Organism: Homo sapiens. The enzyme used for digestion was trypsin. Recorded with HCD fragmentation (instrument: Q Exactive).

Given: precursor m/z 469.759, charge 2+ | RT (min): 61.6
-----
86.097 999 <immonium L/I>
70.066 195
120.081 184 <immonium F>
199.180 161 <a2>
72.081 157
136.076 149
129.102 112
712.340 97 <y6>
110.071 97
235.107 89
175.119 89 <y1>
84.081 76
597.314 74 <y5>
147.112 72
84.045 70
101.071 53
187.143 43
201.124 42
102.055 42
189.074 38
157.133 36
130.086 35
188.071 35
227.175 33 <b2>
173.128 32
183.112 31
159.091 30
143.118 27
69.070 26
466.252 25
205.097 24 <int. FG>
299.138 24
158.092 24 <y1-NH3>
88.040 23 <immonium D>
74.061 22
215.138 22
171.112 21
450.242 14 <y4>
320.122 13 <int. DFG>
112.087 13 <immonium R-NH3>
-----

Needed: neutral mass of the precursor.
937.503 Da, calculated as (m/z − 1.00728) × 2.

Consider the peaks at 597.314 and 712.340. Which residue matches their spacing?
The interval measures 115.026 and matches aspartate (D), residue mass 115.027.

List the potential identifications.
IIDFGFAR (prob. 0.99)

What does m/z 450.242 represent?
The ion at m/z 450.242 is y4, corresponding to the last 4 residues (GFAR), charge 1+.